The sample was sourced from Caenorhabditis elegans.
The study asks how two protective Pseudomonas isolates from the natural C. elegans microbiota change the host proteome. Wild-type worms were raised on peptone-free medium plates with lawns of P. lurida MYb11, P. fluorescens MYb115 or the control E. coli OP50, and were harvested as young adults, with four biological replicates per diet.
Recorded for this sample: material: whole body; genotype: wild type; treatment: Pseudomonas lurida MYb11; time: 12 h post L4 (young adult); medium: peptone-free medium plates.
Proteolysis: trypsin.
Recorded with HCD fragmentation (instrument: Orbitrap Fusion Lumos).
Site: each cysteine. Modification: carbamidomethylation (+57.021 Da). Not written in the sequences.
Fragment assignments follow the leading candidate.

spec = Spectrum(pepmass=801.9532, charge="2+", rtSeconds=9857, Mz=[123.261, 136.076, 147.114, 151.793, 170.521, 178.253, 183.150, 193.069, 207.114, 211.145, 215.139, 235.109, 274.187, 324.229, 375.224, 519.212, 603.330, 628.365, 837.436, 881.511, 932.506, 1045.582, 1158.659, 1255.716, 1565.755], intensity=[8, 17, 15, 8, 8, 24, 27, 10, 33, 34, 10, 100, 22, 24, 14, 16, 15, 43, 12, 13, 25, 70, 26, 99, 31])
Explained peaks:
147.114	y1
375.224	y3
603.330	y5
932.506	y8
1045.582	y9
1158.659	y10
1255.716	y11
628.365	y11(2+)
235.109	b2
207.114	a2
183.150	internal LP-28
211.145	internal LP
324.229	internal LPL
136.076	Imm-Y
Top candidate: YALPLLESIVEEVK
Est. probability: 99%
Chemical formula: C75H123N15O23; Precursor error: +0.1 ppm; Intensity explained: 77%; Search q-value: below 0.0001; From protein: rRNA biogenesis protein RRP5 (let-716, Q18038); Residues: 794-807; Measured neutral mass: 1601.892 Da; Order taken from the database: Y1-A2, E7-I9, V10-E11, E12-V13